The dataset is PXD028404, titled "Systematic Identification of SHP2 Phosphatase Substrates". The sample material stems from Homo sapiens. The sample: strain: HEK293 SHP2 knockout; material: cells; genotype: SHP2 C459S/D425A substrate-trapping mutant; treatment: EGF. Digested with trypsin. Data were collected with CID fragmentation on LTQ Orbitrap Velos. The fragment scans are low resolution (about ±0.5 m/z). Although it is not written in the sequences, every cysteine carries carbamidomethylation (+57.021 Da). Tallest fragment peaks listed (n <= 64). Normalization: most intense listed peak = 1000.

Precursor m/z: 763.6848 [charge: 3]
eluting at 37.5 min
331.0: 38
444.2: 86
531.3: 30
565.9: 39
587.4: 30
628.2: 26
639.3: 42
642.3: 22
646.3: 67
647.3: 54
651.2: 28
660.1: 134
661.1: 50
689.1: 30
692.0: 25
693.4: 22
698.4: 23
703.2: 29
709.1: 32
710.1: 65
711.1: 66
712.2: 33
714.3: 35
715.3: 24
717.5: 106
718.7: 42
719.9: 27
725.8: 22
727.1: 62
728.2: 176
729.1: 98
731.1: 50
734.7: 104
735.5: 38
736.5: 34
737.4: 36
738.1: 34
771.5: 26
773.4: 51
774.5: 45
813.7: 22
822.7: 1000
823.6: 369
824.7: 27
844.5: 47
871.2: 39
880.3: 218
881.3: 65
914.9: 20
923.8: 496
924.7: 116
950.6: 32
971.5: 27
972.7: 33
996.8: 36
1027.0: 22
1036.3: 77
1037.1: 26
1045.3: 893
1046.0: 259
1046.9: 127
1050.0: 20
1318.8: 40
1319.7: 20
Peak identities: 444.2 is b3, 531.3 is b4, 565.9 is y11 2+, 587.4 is y5, 628.2 is b5-H2O, 646.3 is b5, 660.1 is y13 2+, 717.5 is y14 2+, 734.7 is y20 3+, 773.4 is y7, 822.7 is y16 2+, 844.5 is y8, 880.3 is y17 2+ or b17 2+, 923.8 is y18 2+, 971.5 is b8, 972.7 is y9, 1045.3 is y19 2+, 1318.8 is y13, 1319.7 is y13 M+1
Shortlist:
  SLY(+79.97)SDPLDSTSAQAGEGVQRK 0.90
  S(+79.97)LYSDPLDSTSAQAGEGVQRK 0.05
Modifications: phosphorylation on Y3
Precursor error: +0.2 ppm
Share of listed intensity explained: 57%
Protein: Docking protein 1 (DOK1, Q99704)
Residues: 313-333
Peptide ends: one end was not made by the enzyme
Order taken from the database: P6-L7, S9-T10, S11-A12, G15-E16, G17-K21